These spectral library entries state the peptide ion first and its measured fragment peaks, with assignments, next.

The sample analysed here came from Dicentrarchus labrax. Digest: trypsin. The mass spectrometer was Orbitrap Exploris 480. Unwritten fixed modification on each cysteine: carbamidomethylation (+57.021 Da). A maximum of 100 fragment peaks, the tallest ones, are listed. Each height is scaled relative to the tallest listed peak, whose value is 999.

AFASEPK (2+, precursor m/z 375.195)
m=120.08 i=999 imm. F
m=127.09 i=10
m=129.10 i=136 y1-H2O
m=130.09 i=33 y1-NH3
m=133.04 i=14
m=141.07 i=14 AS-H2O internal
m=147.11 i=96 y1
m=153.07 i=11
m=159.08 i=26 AS internal
m=171.08 i=15
m=175.12 i=51
m=177.10 i=20
m=187.11 i=13
m=191.12 i=827 a2
m=201.12 i=16
m=219.11 i=210 b2
m=226.16 i=92 y2-H2O
m=228.17 i=11
m=244.17 i=751 y2
m=262.09 i=14
m=270.11 i=20
m=275.21 i=14
m=290.15 i=10 b3
m=339.68 i=34 y6²⁺
m=355.20 i=85 y3-H2O
m=363.14 i=12
m=373.21 i=20 y3
m=412.70 i=18
m=417.18 i=12
m=460.24 i=154 y4
m=484.21 i=10
m=513.27 i=56 y5-H2O
m=531.28 i=679 y5
m=548.31 i=16
m=555.29 i=12
m=678.34 i=106 y6
m=715.32 i=18
Conf.: confident

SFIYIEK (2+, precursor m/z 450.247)
m=120.08 i=394 imm. F
m=129.10 i=202 y1-H2O
m=130.09 i=73 y1-NH3
m=131.08 i=27
m=136.08 i=334 imm. Y
m=138.07 i=32
m=147.11 i=148 y1
m=155.12 i=32
m=158.09 i=63
m=162.09 i=77
m=166.06 i=366
m=167.09 i=75
m=169.13 i=50
m=171.11 i=54
m=175.12 i=258
m=178.06 i=25
m=178.13 i=70
m=183.11 i=30
m=195.09 i=109
m=197.13 i=40
m=199.11 i=29
m=200.14 i=250
m=207.09 i=51
m=207.11 i=999 a2
m=209.14 i=33
m=215.10 i=26
m=219.11 i=25
m=223.16 i=120
m=228.13 i=61
m=233.16 i=52
m=234.12 i=165
m=235.11 i=194 b2
m=240.13 i=37
m=243.13 i=35
m=247.11 i=54
m=249.16 i=136
m=251.15 i=289
m=252.11 i=132
m=258.11 i=34
m=258.14 i=148 y2-H2O
m=266.14 i=155
m=272.17 i=29
m=276.16 i=175 y2
m=277.15 i=212
m=280.14 i=201
m=294.15 i=27
m=305.16 i=115
m=308.17 i=31
m=322.19 i=35
m=322.68 i=110
m=329.68 i=35
m=331.18 i=27
m=336.68 i=65
m=347.18 i=47
m=365.19 i=91
m=376.19 i=45
m=387.19 i=120
m=389.24 i=149 y3
m=393.23 i=71
m=394.22 i=58
m=399.74 i=76
m=405.18 i=27
m=406.20 i=35 YIE internal
m=406.87 i=27
m=408.21 i=120
m=412.88 i=280
m=413.21 i=150
m=413.55 i=40
m=419.20 i=29
m=422.21 i=175
m=422.71 i=30
m=436.72 i=124
m=441.71 i=40
m=464.26 i=437
m=489.26 i=31
m=493.27 i=63
m=498.26 i=58
m=531.28 i=56
m=535.30 i=76
m=541.77 i=34
m=550.29 i=103
m=551.28 i=27
m=552.30 i=265 y4
m=559.27 i=152
m=562.26 i=26
m=579.29 i=740
m=589.27 i=25
m=602.35 i=85
m=618.82 i=52
m=644.37 i=32
m=665.39 i=324 y5
m=667.34 i=38
m=672.36 i=39
m=678.36 i=428
m=688.34 i=28
m=701.42 i=60
m=770.32 i=30
m=795.44 i=28
m=815.42 i=93
m=872.44 i=303
Conf.: confident

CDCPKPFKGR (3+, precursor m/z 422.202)
m=120.08 i=53 imm. F
m=129.10 i=781
m=130.09 i=42
m=133.04 i=533 a1
m=133.06 i=72
m=139.05 i=26
m=141.10 i=15
m=143.12 i=41
m=144.01 i=34
m=147.11 i=89
m=157.06 i=37
m=158.09 i=22 y1-NH3
m=159.08 i=19
m=161.04 i=16
m=166.11 i=22
m=171.02 i=26
m=172.11 i=28 y3-NH3²⁺
m=173.13 i=16
m=175.12 i=113 y1
m=180.62 i=18 y3²⁺
m=183.11 i=62
m=185.06 i=94
m=197.13 i=63
m=209.10 i=40
m=211.11 i=17
m=213.03 i=42
m=215.14 i=18
m=217.13 i=57 PF-CO internal
m=226.16 i=385 PK internal
m=230.06 i=121
m=230.09 i=28
m=231.04 i=29
m=232.14 i=146 y2
m=241.06 i=19
m=245.13 i=26 PF internal
m=248.07 i=63 a2
m=254.15 i=21 y4²⁺
m=258.05 i=19 b2-H2O
m=259.04 i=91
m=262.14 i=28
m=276.06 i=191 b2
m=293.09 i=24
m=301.13 i=17
m=302.68 i=263 y5²⁺
m=307.14 i=26
m=324.84 i=17
m=330.52 i=36 y8³⁺
m=331.22 i=22
m=343.21 i=20 y3-NH3
m=345.09 i=21
m=358.22 i=18 y6-NH3²⁺
m=360.24 i=167 y3
m=366.73 i=97 y6²⁺
m=369.72 i=33
m=373.17 i=21
m=373.22 i=16 KPF internal
m=379.65 i=18 b6²⁺
m=381.87 i=20
m=386.19 i=39 CPK internal
m=387.54 i=46
m=404.72 i=28
m=408.10 i=27 a3
m=410.86 i=23
m=414.22 i=72
m=414.71 i=20
m=415.26 i=165 y7²⁺
m=416.20 i=42 prec-H2O³⁺
m=416.53 i=103 prec-NH3³⁺
m=418.08 i=21 b3-H2O
m=419.07 i=24
m=436.10 i=150 b3
m=451.23 i=16
m=459.74 i=15
m=460.24 i=30
m=468.75 i=41
m=486.27 i=40
m=486.76 i=92 y8-NH3²⁺
m=491.73 i=18
m=495.27 i=281 y8²⁺
m=501.27 i=17
m=502.15 i=19
m=507.30 i=181 y4
m=525.29 i=19
m=526.28 i=19
m=541.30 i=16
m=543.78 i=20 y9-H2O²⁺
m=544.26 i=32
m=549.27 i=38
m=552.78 i=171 y9²⁺
m=577.75 i=62
m=587.33 i=45 y5-NH3
m=604.36 i=999 y5
m=618.31 i=27
m=624.29 i=16
m=634.23 i=29
m=644.22 i=20 b5-NH3
m=732.46 i=60 y6
m=748.38 i=21
m=829.51 i=125 y7
m=848.36 i=19
Conf.: confident